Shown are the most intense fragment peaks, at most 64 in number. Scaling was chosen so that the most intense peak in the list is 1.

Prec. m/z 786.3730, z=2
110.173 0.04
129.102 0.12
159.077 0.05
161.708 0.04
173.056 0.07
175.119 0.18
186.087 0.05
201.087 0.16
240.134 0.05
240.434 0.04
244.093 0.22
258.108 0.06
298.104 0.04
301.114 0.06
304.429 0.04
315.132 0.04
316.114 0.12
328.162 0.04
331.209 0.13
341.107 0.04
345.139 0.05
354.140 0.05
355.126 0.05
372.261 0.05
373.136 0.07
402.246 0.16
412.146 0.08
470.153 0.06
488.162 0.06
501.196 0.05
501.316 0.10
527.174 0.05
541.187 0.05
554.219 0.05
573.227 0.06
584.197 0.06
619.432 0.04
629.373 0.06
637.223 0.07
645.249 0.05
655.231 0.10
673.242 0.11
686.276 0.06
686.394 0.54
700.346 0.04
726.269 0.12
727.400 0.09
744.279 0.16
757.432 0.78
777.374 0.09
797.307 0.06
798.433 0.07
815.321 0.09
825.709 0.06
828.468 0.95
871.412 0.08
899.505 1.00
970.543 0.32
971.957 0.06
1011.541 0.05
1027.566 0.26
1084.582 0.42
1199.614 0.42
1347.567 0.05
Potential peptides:
* GDAEDGGAAAAGQVAGVR, probability 99%
Share of listed intensity explained: 83%
From protein: U5 small nuclear ribonucleoprotein 200 kDa helicase (Brr2, Q9VUV9)
Neutral mass: 1570.731 Da
Residues the ladder does not order: G1-D2, G16-V17
Ions assigned: 173.06: b2 | 175.12: y1 | 186.09: internal GQ | 201.09: internal AE | 244.09: b3 | 298.10: internal DAE-H2O | 301.11: internal DGGA | 316.11: internal DAE | 328.16: internal AAGQ | 331.21: y3 | 345.14: a4 | 355.13: b4-H2O | 373.14: b4 | 402.25: y4 | 470.15: b5-H2O | 488.16: b5 | 501.32: y5 | 527.17: b6-H2O | 584.20: b7-H2O | 629.37: y6 | 645.25: a8 | 655.23: b8-H2O | 673.24: b8 | 686.39: y7 | 700.35: y16++ | 726.27: b9-H2O | 744.28: b9 | 757.43: y8 | 777.37: p-H2O++ | 797.31: b10-H2O | 815.32: b10 | 828.47: y9 | 899.51: y10 | 970.54: y11 | 1027.57: y12 | 1084.58: y13 | 1199.61: y14

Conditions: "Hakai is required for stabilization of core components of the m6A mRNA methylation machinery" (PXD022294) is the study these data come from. The sample was prepared from Drosophila melanogaster. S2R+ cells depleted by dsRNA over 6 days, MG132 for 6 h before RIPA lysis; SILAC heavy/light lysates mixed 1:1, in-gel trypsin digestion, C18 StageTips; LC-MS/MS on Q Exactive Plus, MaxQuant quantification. Conditions of this sample: strain: S2R+; material: cells; genotype: control knockdown (lacZ dsRNA). Protease for the digest: trypsin. Acquisition details: instrument Q Exactive Plus, fragmentation HCD.